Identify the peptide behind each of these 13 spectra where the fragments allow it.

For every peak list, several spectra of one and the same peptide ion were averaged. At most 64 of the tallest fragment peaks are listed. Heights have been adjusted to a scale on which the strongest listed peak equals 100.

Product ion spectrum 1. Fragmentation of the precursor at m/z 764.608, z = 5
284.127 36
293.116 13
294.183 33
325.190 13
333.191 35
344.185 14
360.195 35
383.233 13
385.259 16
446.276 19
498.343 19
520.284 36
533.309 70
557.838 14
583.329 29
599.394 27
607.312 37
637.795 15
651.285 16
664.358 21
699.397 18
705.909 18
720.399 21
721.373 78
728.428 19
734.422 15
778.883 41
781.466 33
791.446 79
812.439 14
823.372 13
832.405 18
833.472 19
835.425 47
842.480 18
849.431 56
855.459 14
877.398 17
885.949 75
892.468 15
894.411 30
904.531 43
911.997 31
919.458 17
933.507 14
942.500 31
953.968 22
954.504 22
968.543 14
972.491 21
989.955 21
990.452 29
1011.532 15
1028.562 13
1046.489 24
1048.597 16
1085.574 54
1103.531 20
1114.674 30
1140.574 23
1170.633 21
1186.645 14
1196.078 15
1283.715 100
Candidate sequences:
1) GGIYEVLAHAEKLALEAGLLTLDDDYSKLLSPEFK [good]
Mods: none; Source protein: D-serine dehydratase (dsdA, P00926)
Fragment ions: 294.183 [y2], 520.284 [y4], 607.312 [y5], 720.399 [y6], 721.373 [y12²⁺], 778.883 [y13²⁺], 833.472 [y7], 835.425 [y14²⁺], 885.949 [y15²⁺], 911.997 [b18²⁺], 942.500 [y16²⁺], 968.543 [b19²⁺], 1011.532 [b10], 1048.597 [y9], 1140.574 [b11]

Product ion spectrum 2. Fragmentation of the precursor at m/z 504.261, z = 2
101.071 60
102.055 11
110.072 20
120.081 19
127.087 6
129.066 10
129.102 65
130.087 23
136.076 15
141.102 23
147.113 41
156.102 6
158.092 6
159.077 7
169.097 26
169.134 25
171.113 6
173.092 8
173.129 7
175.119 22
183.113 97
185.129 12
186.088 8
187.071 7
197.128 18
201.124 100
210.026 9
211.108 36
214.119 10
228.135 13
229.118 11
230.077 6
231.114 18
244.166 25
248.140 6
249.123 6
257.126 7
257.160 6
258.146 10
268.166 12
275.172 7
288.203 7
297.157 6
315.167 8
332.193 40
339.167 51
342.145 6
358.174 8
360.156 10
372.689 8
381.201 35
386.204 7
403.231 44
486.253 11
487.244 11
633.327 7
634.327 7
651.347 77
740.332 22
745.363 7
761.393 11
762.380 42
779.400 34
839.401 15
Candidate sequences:
1) EVQFTAGQK [firm]
Mods: none
Fragment ions: 101.071 [Imm-Q], 102.055 [a1], 120.081 [Imm-F], 129.066 [internal AG], 129.102 [y1-H2O], 130.087 [y1-NH3], 147.113 [y1], 158.092 [internal GQ-CO], 173.092 [internal TA], 186.088 [internal GQ], 201.124 [a2], 211.108 [b2-H2O], 228.135 [internal VQ], 229.118 [b2], 231.114 [internal FT-H2O], 249.123 [internal FT], 257.126 [internal AGQ], 257.160 [y2-H2O], 258.146 [y2-NH3], 275.172 [y2], 315.167 [y3-NH3], 332.193 [y3], 339.167 [b3-H2O], 358.174 [internal TAGQ], 381.201 [y7-H2O²⁺], 386.204 [y4-NH3], 403.231 [y4], 634.327 [y6-NH3], 651.347 [y6], 761.393 [y7-H2O], 762.380 [y7-NH3], 779.400 [y7]

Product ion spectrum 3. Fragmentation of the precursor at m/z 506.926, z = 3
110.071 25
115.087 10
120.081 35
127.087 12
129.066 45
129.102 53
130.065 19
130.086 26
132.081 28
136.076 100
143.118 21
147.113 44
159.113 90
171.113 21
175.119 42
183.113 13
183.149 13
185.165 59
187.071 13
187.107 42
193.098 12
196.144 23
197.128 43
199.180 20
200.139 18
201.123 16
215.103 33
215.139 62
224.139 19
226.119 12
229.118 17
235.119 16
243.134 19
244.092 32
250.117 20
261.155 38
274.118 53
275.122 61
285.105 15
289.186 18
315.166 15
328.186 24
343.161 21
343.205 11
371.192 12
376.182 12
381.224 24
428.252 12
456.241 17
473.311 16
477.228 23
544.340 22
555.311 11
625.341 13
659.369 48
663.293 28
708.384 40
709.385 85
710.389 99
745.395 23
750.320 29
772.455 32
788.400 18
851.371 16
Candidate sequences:
1) GADVLVLTSGQ[Deamidated]TDNK [fair]
2) GADVLVLTSGQTDN[Deamidated]K [speculative]
The site of the modification is ambiguous.
Source protein: Uncharacterized protein YahO (yahO, P75694)
Fragment ions, taking the likeliest candidate: 129.066 [b2], 129.102 [y1-H2O], 130.086 [y1-NH3], 147.113 [y1], 244.092 [b3], 261.155 [y2], 315.166 [a4], 343.161 [b4], 376.182 [y3], 428.252 [a5], 456.241 [b5], 477.228 [y4], 555.311 [b6], 663.293 [y6], 750.320 [y7], 851.371 [y8]

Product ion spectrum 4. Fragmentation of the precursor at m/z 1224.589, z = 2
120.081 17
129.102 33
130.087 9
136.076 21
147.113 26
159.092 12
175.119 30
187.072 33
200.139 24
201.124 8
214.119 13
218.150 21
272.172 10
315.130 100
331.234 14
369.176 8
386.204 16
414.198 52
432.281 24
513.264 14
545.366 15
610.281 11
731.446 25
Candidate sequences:
1) GEQVVNIGSQDM[Oxidation]NDDVWLTLAK [good]
Mods: oxidation on M12
Fragment ions: 129.102 [y1-H2O], 130.087 [y1-NH3], 147.113 [y1], 159.092 [Imm-W], 187.072 [b2], 200.139 [y2-H2O], 201.124 [y2-NH3], 214.119 [internal VN], 218.150 [y2], 315.130 [b3], 331.234 [y3], 386.204 [a4], 414.198 [b4], 432.281 [y4], 513.264 [b5], 545.366 [y5], 610.281 [b6-NH3], 731.446 [y6]

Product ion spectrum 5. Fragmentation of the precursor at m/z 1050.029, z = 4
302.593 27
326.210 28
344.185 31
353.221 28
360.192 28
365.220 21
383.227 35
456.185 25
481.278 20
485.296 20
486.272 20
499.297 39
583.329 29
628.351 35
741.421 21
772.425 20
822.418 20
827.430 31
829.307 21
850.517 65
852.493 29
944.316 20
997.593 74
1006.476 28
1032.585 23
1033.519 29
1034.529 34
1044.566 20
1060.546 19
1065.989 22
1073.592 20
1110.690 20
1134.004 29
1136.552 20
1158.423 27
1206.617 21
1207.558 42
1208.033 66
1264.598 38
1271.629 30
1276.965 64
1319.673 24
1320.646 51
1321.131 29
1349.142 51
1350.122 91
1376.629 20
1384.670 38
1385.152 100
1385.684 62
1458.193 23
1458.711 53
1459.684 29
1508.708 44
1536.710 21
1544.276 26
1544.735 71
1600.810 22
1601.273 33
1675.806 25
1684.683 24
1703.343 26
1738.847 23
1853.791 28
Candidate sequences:
1) GALKPLAAAGFIATFAGLIFHYIGIGPNKEVDDDEEGNHE [good]
Mods: none
Fragment ions: 326.210 [b7²⁺], 353.221 [b4-NH3], 456.185 [y4], 481.278 [internal PLAAAG], 499.297 [b11²⁺], 829.307 [y7], 850.517 [b10], 944.316 [y8], 997.593 [b11], 1110.690 [b12], 1134.004 [y20²⁺], 1158.423 [y10], 1206.617 [y34³⁺], 1207.558 [y21²⁺], 1320.646 [y23²⁺], 1321.131 [y23²⁺ iso1], 1349.142 [y24²⁺], 1384.670 [y25²⁺], 1385.152 [y25²⁺ iso1], 1458.193 [y26²⁺], 1458.711 [y26²⁺ iso1], 1508.708 [y27²⁺], 1544.276 [y28²⁺], 1600.810 [y29²⁺], 1853.791 [y17]

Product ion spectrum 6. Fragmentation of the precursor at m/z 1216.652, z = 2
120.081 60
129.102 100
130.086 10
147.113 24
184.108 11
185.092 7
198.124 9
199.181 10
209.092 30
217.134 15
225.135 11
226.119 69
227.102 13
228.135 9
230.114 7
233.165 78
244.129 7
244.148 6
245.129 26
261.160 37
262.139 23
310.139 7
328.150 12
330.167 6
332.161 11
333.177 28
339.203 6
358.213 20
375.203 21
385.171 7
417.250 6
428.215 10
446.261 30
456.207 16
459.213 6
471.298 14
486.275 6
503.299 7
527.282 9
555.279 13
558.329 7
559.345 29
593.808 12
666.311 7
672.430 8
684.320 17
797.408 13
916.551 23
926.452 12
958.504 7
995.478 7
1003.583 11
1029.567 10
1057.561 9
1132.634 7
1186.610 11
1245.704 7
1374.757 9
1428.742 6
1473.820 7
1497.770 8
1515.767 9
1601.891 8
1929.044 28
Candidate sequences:
1) FIN[Deamidated]KPETGAVELESPFILLADK [firm]
Mods: deamidation on N3; Source protein: Chaperonin GroEL (groEL, P0A6F5)
Fragment ions: 120.081 [Imm-F], 129.102 [y1-H2O], 130.086 [y1-NH3], 147.113 [y1], 185.092 [internal SP], 209.092 [internal PE-H2O], 217.134 [internal PF-CO], 227.102 [internal PE], 228.135 [internal GAV], 230.114 [internal TGA], 233.165 [a2], 244.129 [y2-H2O], 245.129 [internal PF], 261.160 [b2], 262.139 [y2], 310.139 [internal PET-H2O], 328.150 [internal PET], 330.167 [internal LES], 332.161 [internal SPF], 333.177 [y3], 358.213 [internal PFI], 385.171 [internal PETG], 446.261 [y4], 456.207 [internal PETGA], 459.213 [internal ELES], 471.298 [internal PFIL], 486.275 [b4-H2O], 555.279 [internal PETGAV], 559.345 [y5], 672.430 [y6], 916.551 [y8], 1003.583 [y9], 1132.634 [y10], 1245.704 [y11], 1374.757 [y12], 1473.820 [y13], 1601.891 [y15]

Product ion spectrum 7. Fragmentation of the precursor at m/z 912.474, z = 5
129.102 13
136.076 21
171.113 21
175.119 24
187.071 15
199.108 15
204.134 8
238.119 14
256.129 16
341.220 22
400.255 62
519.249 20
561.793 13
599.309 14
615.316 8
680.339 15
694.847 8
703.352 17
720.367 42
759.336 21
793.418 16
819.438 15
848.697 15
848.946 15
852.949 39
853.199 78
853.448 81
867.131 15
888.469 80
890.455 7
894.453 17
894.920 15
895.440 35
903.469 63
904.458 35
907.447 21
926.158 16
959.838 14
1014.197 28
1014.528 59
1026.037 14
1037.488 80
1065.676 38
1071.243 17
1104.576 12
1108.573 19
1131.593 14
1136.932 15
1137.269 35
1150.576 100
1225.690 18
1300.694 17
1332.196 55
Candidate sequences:
1) GEATAHLIEDIPTGIYTIPEISSVGKTEQQLTAM[Oxidation]KVPYEVGR [good]
Mods: oxidation on M34; Source protein: Soluble pyridine nucleotide transhydrogenase (sthA, P27306)
Fragment ions: 136.076 [Imm-Y], 171.113 [internal GI], 175.119 [y1], 187.071 [b2], 199.108 [internal PT], 238.119 [internal PTG-H2O], 256.129 [internal PTG], 519.249 [b10²⁺], 615.316 [b12-H2O²⁺], 680.339 [b7], 703.352 [b14²⁺], 720.367 [y6], 793.418 [b8], 819.438 [y7], 888.469 [y24³⁺], 904.458 [b9-H2O], 926.158 [y25³⁺], 959.838 [y26³⁺], 1014.197 [y27³⁺], 1014.528 [y27³⁺ iso1], 1026.037 [y18²⁺], 1037.488 [b10], 1104.576 [y30³⁺], 1136.932 [y31³⁺], 1137.269 [y31³⁺ iso1], 1150.576 [b11], 1332.196 [y24²⁺]

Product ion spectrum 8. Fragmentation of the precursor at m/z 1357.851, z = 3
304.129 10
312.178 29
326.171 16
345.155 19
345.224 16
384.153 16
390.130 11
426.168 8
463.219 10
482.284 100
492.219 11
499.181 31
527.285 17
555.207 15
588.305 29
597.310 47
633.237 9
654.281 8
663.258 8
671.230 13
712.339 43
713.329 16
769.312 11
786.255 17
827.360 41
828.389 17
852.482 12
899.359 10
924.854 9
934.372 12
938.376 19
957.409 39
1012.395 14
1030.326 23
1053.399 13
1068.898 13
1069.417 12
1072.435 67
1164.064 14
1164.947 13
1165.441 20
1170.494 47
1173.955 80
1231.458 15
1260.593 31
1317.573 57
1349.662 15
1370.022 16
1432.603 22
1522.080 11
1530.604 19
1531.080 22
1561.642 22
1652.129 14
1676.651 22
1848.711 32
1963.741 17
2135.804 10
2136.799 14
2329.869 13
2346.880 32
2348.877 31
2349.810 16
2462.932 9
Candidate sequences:
1) FDVEYDGWGTYFEDPN[Deamidated]GDDGDDEDFVDEDDDGIRH [firm]
Mods: deamidation on N16
Fragment ions: 312.178 [y2], 345.155 [internal WGT], 482.284 [y4], 555.207 [internal YFED], 597.310 [y5], 654.281 [b5], 712.339 [y6], 769.312 [b6], 827.360 [y7], 924.854 [y16²⁺], 938.376 [y8-H2O], 1012.395 [b8], 1053.399 [y9-H2O], 1069.417 [b9], 1165.441 [y21-H2O²⁺], 1170.494 [b10], 1317.573 [y11], 1370.022 [y24²⁺], 1432.603 [y12], 1522.080 [y27-NH3²⁺], 1530.604 [y27²⁺], 1561.642 [y13], 1652.129 [y29²⁺], 1676.651 [y14], 1848.711 [y16], 1963.741 [y17], 2135.804 [y19], 2136.799 [y19 iso1], 2329.869 [y21-H2O], 2462.932 [y22]

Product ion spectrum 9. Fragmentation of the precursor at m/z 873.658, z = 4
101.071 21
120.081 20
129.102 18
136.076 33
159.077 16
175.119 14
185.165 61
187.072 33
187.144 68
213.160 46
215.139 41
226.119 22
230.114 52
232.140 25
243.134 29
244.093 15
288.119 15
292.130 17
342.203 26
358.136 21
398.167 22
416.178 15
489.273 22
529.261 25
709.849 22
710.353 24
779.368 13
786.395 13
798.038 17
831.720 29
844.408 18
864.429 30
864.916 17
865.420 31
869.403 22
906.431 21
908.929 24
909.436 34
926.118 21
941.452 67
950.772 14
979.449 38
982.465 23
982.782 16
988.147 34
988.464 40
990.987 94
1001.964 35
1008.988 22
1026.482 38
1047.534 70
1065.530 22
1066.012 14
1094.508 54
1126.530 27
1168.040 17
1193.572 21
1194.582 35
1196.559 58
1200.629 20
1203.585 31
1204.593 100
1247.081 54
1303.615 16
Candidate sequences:
1) GETQINDQLTGFGQWEYEFKGNRAESQGSSK [good]
Mods: none; Source protein: Putative outer membrane porin protein NmpC (nmpC, P21420)
Fragment ions: 101.071 [Imm-Q], 120.081 [Imm-F], 129.102 [y1-H2O], 136.076 [Imm-Y], 159.077 [a2], 187.072 [b2], 288.119 [b3], 358.136 [internal NDQ], 398.167 [b4-H2O], 416.178 [b4], 529.261 [b5], 798.038 [y21³⁺], 831.720 [y22³⁺], 844.408 [y15²⁺], 869.403 [y23³⁺], 908.929 [y16²⁺], 909.436 [y16²⁺ iso1], 988.464 [y26³⁺], 1001.964 [y17²⁺], 1066.012 [y18²⁺], 1094.508 [y19²⁺], 1168.040 [y20²⁺], 1196.559 [y21²⁺], 1247.081 [y22²⁺], 1303.615 [y23²⁺]

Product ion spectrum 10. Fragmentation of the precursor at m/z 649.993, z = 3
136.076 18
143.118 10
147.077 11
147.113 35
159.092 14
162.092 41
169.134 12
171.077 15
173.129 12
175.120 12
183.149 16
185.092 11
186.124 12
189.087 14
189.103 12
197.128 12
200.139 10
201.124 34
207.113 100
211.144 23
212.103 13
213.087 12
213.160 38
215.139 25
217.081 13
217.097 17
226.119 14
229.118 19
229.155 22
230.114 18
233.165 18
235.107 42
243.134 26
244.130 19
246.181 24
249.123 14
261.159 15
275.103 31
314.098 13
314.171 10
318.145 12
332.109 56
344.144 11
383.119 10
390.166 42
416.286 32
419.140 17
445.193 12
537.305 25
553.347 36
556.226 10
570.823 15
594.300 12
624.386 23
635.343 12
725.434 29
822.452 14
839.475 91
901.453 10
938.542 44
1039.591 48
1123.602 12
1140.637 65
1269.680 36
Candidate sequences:
1) FSTDDLETTVNTAHGIVK [firm]
Mods: none
Fragment ions: 147.113 [y1], 171.077 [internal ST-H2O], 173.129 [internal TV-CO], 189.087 [internal ST], 201.124 [internal TV], 207.113 [a2], 213.160 [internal IV], 215.139 [internal LE-CO], 217.081 [internal TD], 217.097 [b2-H2O], 229.118 [internal DL], 229.155 [y2-NH3], 235.107 [b2], 243.134 [internal LE], 246.181 [y2], 314.098 [internal TDD-H2O], 318.145 [b3-H2O], 332.109 [internal TDD], 344.144 [internal DDL], 416.286 [y4], 419.140 [internal STDD], 445.193 [internal TDDL], 553.347 [y5], 570.823 [y11²⁺], 624.386 [y6], 635.343 [y12²⁺], 725.434 [y7], 822.452 [y8-NH3], 839.475 [y8], 938.542 [y9], 1039.591 [y10], 1123.602 [y11-NH3], 1140.637 [y11], 1269.680 [y12]

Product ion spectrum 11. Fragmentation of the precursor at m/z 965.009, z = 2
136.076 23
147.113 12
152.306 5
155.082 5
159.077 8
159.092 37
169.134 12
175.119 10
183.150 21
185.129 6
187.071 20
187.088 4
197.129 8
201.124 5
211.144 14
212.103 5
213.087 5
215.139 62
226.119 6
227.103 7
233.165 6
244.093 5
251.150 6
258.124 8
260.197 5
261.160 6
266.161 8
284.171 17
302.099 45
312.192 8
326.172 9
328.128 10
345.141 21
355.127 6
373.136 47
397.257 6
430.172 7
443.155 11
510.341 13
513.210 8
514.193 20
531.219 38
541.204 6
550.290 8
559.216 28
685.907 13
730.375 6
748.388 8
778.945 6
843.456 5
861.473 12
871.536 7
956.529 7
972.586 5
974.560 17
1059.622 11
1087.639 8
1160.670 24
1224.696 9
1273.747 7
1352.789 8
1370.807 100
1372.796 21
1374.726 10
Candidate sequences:
1) GEDAWPITSTTFILIHK [firm]
Mods: none; Source protein: Phosphate-binding protein PstS (pstS, P0AG82)
Fragment ions: 147.113 [y1], 159.077 [a2], 159.092 [Imm-W], 183.150 [internal PI-CO], 187.071 [b2], 197.129 [internal IT-H2O], 211.144 [internal PI], 215.139 [internal IT], 233.165 [internal FI-CO], 251.150 [internal IH], 258.124 [internal AW], 261.160 [internal FI], 266.161 [y2-H2O], 284.171 [y2], 302.099 [b3], 312.192 [internal PIT], 345.141 [a4], 355.127 [b4-H2O], 373.136 [b4], 397.257 [y3], 510.341 [y4], 531.219 [a5], 541.204 [b5-H2O], 559.216 [b5], 685.907 [y12²⁺], 778.945 [y13²⁺], 871.536 [y7], 972.586 [y8], 1059.622 [y9], 1160.670 [y10], 1273.747 [y11], 1352.789 [y12-H2O], 1370.807 [y12]

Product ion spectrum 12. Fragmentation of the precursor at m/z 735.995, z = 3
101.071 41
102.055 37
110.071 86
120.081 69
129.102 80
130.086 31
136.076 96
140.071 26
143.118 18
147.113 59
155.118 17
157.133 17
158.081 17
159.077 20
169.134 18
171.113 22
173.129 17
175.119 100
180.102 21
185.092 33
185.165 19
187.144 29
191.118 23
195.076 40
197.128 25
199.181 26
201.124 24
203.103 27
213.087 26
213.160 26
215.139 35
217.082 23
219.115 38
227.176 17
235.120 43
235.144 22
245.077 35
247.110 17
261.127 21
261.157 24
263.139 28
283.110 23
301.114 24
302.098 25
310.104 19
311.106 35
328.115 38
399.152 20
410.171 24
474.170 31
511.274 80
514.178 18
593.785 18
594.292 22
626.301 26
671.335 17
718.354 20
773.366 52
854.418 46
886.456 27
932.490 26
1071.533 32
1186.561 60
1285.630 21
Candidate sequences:
1) ETDADEIM[Oxidation]VN[Deamidated]GQIFDHQAR [good]
Mods: oxidation on M8 and deamidation on N10; Source protein: Luciferase-like monooxygenase (yhbW, P0ADV5)
Fragment ions: 101.071 [Imm-Q], 102.055 [a1], 110.071 [Imm-H], 120.081 [Imm-F], 175.119 [y1], 203.103 [a2], 213.087 [b2-H2O], 301.114 [internal N[Deamidated]GQ], 302.098 [internal DAD], 328.115 [b3-H2O], 399.152 [b4-H2O], 511.274 [y4], 514.178 [b5-H2O], 593.785 [y10²⁺], 594.292 [y10²⁺ iso1], 626.301 [y5], 773.366 [y6], 886.456 [y7], 1071.533 [y9], 1186.561 [y10], 1285.630 [y11]

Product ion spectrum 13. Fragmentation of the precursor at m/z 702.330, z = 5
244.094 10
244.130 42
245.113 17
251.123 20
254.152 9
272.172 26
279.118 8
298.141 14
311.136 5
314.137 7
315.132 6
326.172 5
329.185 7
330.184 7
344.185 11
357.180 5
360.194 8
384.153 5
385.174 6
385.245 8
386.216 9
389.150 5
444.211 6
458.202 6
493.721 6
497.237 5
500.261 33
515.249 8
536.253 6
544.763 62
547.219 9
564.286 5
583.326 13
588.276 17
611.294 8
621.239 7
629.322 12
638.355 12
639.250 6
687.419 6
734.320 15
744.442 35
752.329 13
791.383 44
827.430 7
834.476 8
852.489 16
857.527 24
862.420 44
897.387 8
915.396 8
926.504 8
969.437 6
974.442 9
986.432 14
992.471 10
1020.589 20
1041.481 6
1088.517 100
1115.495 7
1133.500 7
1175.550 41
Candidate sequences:
1) FMSDASIYAFLSMEQAIADAGLSPEAYQNNPR [good]
Mods: none; Source protein: 3-oxoacyl-[acyl-carrier-protein] synthase 1 (fabB, P0A953)
Fragment ions: 244.094 [internal DAG], 251.123 [a2], 272.172 [y2], 279.118 [b2], 298.141 [internal PEA], 314.137 [internal SPE], 315.132 [internal ADAG], 329.185 [internal AGLS], 357.180 [internal DAGL], 385.174 [internal SPEA], 386.216 [y3], 389.150 [internal MEQ], 500.261 [y4], 536.253 [y9-NH3²⁺], 544.763 [y9²⁺], 588.276 [y10²⁺], 611.294 [y5-NH3], 621.239 [b6-H2O], 639.250 [b6], 734.320 [b7-H2O], 752.329 [b7], 791.383 [y6], 862.420 [y7], 897.387 [b8-H2O], 915.396 [b8], 974.442 [y8-NH3], 986.432 [b9], 1088.517 [y9], 1115.495 [b10-H2O], 1133.500 [b10], 1175.550 [y10]

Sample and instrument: Taxonomy: Escherichia coli. Fragmentation technique: HCD.